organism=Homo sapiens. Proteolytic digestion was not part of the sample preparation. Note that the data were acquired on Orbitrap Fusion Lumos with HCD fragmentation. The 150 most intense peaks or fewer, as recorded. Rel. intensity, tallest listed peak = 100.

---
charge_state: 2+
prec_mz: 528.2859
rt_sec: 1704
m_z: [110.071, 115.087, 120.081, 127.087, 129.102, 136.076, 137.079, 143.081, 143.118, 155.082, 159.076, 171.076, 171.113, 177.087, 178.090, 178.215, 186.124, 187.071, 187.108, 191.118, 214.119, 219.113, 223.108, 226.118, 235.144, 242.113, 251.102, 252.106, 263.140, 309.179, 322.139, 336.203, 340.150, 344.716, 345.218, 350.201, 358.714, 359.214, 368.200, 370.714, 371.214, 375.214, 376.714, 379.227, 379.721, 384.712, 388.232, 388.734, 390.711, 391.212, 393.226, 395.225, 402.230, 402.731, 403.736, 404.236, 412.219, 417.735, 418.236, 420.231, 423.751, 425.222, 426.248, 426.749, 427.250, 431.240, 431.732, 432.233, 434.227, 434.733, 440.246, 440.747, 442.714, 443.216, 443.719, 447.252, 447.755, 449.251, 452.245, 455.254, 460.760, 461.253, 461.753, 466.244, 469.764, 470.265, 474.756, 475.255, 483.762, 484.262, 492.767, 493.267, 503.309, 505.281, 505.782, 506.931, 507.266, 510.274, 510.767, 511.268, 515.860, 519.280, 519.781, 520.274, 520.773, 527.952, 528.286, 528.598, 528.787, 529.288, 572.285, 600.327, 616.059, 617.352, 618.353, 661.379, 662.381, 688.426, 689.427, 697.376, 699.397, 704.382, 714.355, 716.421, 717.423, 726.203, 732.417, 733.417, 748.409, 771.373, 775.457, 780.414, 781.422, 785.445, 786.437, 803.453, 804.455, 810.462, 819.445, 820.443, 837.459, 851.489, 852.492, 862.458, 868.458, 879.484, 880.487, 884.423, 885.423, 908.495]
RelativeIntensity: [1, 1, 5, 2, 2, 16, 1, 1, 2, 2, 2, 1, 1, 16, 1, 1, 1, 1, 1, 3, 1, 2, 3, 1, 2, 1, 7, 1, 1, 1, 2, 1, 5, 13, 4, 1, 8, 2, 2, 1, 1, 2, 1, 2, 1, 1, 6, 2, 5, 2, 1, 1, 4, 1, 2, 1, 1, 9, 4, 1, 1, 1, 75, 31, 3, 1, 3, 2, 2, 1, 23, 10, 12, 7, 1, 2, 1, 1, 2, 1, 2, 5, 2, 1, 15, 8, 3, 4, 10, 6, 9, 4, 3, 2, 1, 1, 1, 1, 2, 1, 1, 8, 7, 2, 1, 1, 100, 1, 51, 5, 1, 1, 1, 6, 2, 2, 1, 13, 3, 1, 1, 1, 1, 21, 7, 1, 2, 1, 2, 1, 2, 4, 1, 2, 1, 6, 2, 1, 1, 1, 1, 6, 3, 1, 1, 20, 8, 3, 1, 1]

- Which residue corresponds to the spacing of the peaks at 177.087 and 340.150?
  The spacing of 163.063 matches tyrosine (Y), whose residue mass is 163.063.

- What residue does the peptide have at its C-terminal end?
  A, alanine.

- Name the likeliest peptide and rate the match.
  FARKNVYSA
ID confidence: 99%

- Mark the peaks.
  120.08 [imm(F)]; 136.08 [imm(Y)]; 137.08 [imm(Y) 13C]; 159.08 [y2-H2O+]; 177.09 [y2+]; 178.09 [y2+ 13C]; 191.12 [a2+]; 219.11 [b2+]; 309.18 [b5++]; 322.14 [y3-H2O+]; 340.15 [y3+]; 350.20 [b6-NH3++]; 358.71 [b6++]; 359.21 [b6++ 13C]; 375.21 [b3+]; 431.24 [b7-H2O++]; 431.73 [b7-NH3++]; 432.23 [b7-NH3++ 13C]; 440.25 [b7++]; 440.75 [b7++ 13C]; 474.76 [b8-H2O++]; 475.26 [b8-H2O++ 13C]; 483.76 [b8++]; 484.26 [b8++ 13C]; 503.31 [b4+]; 505.28 [internal KNVY]; 519.28 [parent-H2O++]; 519.78 [parent-H2O++ 13C]; 528.29 [parent++]; 528.79 [parent++ 13C]; 529.29 [parent++ 13C2]; 600.33 [b5-NH3+]; 617.35 [b5+]; 618.35 [b5+ 13C]; 688.43 [a6+]; 689.43 [a6+ 13C]; 699.40 [b6-NH3+]; 716.42 [b6+]; 717.42 [b6+ 13C]; 819.45 [y7-H2O+]; 820.44 [y7-H2O+ 13C]; 837.46 [y7+]; 851.49 [a7+]; 852.49 [a7+ 13C]; 862.46 [b7-NH3+]; 879.48 [b7+]; 880.49 [b7+ 13C]; 908.50 [y8+]

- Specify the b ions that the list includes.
  b2, b3, b4, b5, b6, b7 and b8.

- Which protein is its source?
  Perilipin-2 (PLIN2, Q99541), residues 262 to 270.

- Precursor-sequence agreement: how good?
  That is an error of +1.2 ppm, since the calculated m/z is 528.2853.